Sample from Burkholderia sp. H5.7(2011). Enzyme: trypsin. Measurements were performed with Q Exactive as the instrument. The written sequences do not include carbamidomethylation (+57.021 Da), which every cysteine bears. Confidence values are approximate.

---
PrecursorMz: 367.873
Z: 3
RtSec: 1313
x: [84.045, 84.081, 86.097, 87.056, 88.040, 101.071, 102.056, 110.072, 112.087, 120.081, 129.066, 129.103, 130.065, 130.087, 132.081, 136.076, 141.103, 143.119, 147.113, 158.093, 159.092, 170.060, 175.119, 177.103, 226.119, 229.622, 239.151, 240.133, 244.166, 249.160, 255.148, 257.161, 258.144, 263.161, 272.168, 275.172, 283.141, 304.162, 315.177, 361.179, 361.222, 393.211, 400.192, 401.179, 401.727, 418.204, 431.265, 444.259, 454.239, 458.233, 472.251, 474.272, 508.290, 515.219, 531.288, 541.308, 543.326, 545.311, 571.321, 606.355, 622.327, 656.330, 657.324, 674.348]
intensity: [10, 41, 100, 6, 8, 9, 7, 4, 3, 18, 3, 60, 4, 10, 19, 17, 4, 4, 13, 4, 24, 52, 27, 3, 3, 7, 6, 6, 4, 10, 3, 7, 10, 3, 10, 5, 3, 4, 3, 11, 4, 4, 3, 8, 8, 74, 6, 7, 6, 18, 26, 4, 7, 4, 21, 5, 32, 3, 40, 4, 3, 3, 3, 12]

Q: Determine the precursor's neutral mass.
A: That works out to 1100.597 Da: (m/z − 1.00728) × 3.

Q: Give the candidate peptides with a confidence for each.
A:
#1 VRESVLGGER (very strong)

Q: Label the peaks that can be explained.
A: 84.045 is imm(E-H2O) | 86.097 is imm(L/I) | 102.056 is imm(E) | 112.087 is imm(R-NH3) | 158.093 is y1-NH3 | 175.119 is y1 | 239.151 is b2-NH3 | 304.162 is y2 | 361.179 is y3 | 400.192 is y4-H2O | 401.179 is y4-NH3 | 418.204 is y4 | 444.259 is a4 | 454.239 is b4-H2O | 472.251 is b4 | 531.288 is y5 | 543.326 is a5 | 571.321 is b5

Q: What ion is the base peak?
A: The peak at m/z 86.097 is imm(L/I): the immonium ion of leucine or isoleucine.

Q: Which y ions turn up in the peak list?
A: y1, y2, y3, y4 and y5.